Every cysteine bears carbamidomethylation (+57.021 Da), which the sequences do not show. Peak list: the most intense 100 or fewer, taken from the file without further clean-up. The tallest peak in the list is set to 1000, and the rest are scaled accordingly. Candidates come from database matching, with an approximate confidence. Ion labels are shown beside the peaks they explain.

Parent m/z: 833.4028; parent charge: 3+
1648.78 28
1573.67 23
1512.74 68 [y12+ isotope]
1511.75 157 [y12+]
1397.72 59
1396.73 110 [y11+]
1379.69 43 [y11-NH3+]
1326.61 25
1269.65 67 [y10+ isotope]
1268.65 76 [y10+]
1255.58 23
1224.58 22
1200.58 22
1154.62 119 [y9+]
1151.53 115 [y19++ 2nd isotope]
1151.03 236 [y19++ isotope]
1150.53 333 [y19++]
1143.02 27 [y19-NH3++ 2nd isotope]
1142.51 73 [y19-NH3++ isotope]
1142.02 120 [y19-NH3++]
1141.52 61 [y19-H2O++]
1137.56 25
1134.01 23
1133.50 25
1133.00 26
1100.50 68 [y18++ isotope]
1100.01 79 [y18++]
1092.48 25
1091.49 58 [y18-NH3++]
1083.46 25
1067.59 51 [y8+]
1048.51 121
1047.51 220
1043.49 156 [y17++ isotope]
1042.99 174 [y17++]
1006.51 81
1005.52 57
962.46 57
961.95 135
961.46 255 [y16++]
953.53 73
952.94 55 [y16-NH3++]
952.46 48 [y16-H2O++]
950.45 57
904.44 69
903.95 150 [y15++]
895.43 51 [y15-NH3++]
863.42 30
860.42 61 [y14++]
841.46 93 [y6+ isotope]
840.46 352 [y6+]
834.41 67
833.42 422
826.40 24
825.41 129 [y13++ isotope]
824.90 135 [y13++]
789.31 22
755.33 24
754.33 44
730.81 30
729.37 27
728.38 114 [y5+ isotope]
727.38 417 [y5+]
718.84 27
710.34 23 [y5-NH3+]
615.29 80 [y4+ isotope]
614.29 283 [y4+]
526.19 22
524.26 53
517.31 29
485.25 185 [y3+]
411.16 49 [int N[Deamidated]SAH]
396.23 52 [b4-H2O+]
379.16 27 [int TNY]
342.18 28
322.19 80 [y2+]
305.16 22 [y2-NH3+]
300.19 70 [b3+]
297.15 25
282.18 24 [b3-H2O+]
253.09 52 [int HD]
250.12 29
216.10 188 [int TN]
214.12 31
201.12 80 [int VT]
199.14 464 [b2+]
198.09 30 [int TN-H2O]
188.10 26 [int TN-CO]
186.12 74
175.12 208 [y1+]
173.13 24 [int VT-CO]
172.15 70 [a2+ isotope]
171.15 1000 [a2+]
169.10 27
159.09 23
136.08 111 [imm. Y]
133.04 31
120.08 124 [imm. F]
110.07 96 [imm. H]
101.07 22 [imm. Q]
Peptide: VVTNYN[Deamidated]SAHDQNSNLLIEYFR, probability 0.99
Calculated mass: 2497.1874 Da
Backbone bonds with an ion: 18 of 20
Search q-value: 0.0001
Protein match: Protein-glutamine gamma-glutamyltransferase 2 (TGM2, P21980)
Protein's organism: Homo sapiens
Stretches of unproven order: N14-L15

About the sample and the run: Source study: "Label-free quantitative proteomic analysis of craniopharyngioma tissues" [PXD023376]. Origin (species): Homo sapiens. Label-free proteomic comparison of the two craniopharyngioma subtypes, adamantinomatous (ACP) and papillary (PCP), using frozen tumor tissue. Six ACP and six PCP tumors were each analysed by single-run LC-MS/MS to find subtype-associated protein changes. Conditions of this sample: material: tumor tissue; clinical group: papillary craniopharyngioma. Digested with trypsin. Fragmentation was carried out by HCD, with Q Exactive Plus as the instrument.